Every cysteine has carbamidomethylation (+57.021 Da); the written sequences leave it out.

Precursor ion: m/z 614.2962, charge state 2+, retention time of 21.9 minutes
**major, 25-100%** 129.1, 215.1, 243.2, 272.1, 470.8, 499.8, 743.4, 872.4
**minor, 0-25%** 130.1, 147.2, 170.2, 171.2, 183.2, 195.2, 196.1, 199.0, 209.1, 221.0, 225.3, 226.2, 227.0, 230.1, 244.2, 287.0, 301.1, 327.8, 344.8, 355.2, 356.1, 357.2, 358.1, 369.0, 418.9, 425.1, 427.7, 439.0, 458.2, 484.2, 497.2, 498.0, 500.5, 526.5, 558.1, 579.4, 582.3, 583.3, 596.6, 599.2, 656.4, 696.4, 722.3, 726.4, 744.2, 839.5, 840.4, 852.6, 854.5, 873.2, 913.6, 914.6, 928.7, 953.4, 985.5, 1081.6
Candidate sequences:
#1 ELIESGDEHAK | 0.99
Formula: C51H82N14O21 | Cleavages seen: 8 of 10 | Taxon: Mycolicibacterium smegmatis | Measured neutral mass: 1226.578 Da | Order taken from the database: E1-L2, H9-A10
Identified fragments: 215.1 a2, 743.4 y7, 243.2 b2, 872.4 y8, 129.1 y1-H2O, 355.2 y3, 484.2 y4, 656.4 y6, 582.3 y5-NH3, 147.2 y1, 1081.6 b10 or y10-NH3, 873.2 y8 iso1, 985.5 y9, 225.3 b2-H2O, 599.2 y5, 726.4 b7-H2O or y7-NH3, 744.2 y7 iso1

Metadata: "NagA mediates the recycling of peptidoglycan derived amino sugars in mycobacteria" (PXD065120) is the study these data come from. The sample originates from Mycolicibacterium smegmatis. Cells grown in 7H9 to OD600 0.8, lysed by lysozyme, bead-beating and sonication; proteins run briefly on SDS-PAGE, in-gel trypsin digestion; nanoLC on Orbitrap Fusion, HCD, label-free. The sample was digested using trypsin. Spectra were acquired on Orbitrap Fusion. Fragment m/z values are accurate only to about 0.5.